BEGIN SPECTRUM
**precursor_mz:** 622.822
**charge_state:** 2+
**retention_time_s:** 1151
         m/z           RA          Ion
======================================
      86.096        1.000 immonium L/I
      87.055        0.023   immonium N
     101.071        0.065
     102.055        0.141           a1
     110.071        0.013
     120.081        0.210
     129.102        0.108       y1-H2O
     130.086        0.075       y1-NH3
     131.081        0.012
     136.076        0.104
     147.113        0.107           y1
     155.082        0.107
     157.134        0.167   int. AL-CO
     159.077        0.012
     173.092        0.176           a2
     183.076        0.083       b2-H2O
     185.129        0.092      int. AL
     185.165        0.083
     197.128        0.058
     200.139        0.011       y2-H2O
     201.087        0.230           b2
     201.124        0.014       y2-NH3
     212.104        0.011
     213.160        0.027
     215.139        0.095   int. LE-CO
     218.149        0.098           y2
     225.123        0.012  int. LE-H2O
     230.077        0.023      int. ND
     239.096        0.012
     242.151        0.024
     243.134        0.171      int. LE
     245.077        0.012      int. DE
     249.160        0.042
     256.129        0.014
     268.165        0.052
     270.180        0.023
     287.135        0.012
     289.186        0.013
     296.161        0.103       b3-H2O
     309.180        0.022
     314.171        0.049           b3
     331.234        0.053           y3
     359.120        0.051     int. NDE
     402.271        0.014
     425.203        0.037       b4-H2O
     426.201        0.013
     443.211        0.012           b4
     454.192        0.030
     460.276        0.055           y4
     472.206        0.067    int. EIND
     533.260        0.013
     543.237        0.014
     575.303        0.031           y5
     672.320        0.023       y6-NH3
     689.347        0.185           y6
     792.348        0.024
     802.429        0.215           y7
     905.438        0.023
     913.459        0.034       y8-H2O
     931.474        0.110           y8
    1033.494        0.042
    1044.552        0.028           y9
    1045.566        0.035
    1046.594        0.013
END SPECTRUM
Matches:
1. EALEINDELAK 0.99
Mods: none
Bonds covered: 9 of 10
Protein: Trigger factor (tig, Q9ZL49)
Residues: 248-258
Organism: Helicobacter pylori
Likely co-fragmented peptide: VLGAIC(cam)VGDDVK, 2+, precursor 623.33. Ions: b2 = 213.160; b3 = 270.180; y5 = 533.260; y8 = 905.438; y10 = 1033.494

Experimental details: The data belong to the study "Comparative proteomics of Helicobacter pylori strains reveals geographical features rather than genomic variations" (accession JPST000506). Sample details: organism: Helicobacter pylori. The digestion used trypsin.